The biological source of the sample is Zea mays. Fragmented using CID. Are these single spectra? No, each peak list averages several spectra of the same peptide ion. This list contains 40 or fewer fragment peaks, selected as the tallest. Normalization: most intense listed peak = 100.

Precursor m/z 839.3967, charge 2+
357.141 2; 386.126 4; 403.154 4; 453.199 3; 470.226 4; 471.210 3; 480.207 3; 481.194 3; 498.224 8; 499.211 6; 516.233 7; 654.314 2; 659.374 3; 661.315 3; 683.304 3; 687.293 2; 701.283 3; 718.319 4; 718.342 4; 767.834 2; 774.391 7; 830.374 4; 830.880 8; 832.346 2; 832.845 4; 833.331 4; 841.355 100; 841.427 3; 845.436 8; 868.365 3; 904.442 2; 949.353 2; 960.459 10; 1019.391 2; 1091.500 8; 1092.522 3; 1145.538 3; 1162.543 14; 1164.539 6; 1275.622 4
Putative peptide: SGGNSIAMDAN(+0.98)ATAQLR
Probability: 90%
Competing matches: none in contention
Mods: deamidation on N11; Formula: C66H112N22O27S; Backbone bonds with an ion: 7 of 16; Order taken from the database: S1-S5, A12-R17
Matched peaks: y6 (659.374) | y7 (774.391) | y8 (845.436) | y9 (960.459) | y10 (1091.500) | y11 (1162.543) | y12 (1275.622) | b5 (403.154) | b6 (516.233) | b8 (718.319) | b9 (833.331) | b11 (1019.391) | b5-NH3 (386.126) | b6-H2O (498.224) | b6-NH3 (499.211) | b8-NH3 (701.283) | precursor-H2O++ (830.374) | precursor-NH3++ (830.880)